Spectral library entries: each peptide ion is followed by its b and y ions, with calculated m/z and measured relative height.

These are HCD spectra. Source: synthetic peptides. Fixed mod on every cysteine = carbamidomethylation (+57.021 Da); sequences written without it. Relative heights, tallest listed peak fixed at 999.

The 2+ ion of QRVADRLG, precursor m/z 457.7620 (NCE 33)
189.123 160 y2
285.167 180 b2
315.682 50 y6++
345.224 709 y3
363.704 739 b6++
393.733 90 y7++
420.246 90 b7++
455.272 80 b4
460.251 230 y4
531.289 689 y5
570.299 699 b5
630.357 999 y6

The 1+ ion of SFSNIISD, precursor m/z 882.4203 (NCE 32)
221.077 50 y2
235.108 559 b2
322.140 150 b3
334.161 70 y3
436.183 599 b4
549.267 999 b5
662.351 90 b6

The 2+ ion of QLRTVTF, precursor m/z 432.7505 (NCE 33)
166.086 999 y1
250.153 20 b4++
267.134 310 y2
299.687 40 b5++
350.211 110 b6++
398.251 70 b3
499.299 200 b4
598.367 280 b5
623.351 150 y5
699.415 200 b6
736.435 90 y6

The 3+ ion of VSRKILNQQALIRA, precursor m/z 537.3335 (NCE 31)
187.108 40 b2
246.156 130 y2
292.698 20 b5++
336.214 20 y6++
343.209 40 b3
349.240 90 b6++
359.240 180 y3
400.243 50 y7++
406.261 120 b7++
457.264 30 y8++
470.290 220 b8++
471.304 50 b4
472.324 450 y4
513.806 20 y9++
534.320 200 b9++
543.361 999 y5
569.838 80 b10++
584.388 110 b5
626.380 50 b11++
671.420 559 y6
697.472 180 b6
712.446 40 y12++
755.962 60 y13++
799.478 180 y7
811.515 130 b7
913.521 70 y8
939.573 40 b8

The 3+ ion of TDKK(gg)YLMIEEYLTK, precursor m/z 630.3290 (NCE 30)
147.113 100 y1
173.092 10 b3++
217.082 130 b2
248.160 190 y2
345.177 20 b3
361.245 130 y3
375.693 40 b5++
432.235 180 b6++
448.242 90 y7++
497.755 180 b7++
513.762 30 y8++
524.308 190 y4
554.297 60 b8++
570.305 20 y9++
587.315 80 b4
618.818 20 b9++
653.350 340 y5
683.340 30 b10++
750.378 190 b5
764.871 20 b11++
772.905 10 y11++
782.393 999 y6
836.953 60 y12++
863.462 330 b6
894.466 50 y13++
895.477 789 y7
994.503 270 b7
1026.518 440 y8
1107.587 20 b8
1139.602 60 y9
1302.665 10 y10

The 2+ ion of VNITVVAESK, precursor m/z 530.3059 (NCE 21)
214.119 869 b2
234.145 43 y2
327.203 326 b3
363.187 43 y3
423.750 65 y8++
428.250 109 b4
434.225 130 y4
480.772 65 y9++
527.319 65 b5
533.293 326 y5
632.361 434 y6
733.409 999 y7
826.467 22 b8
846.493 760 y8
960.536 174 y9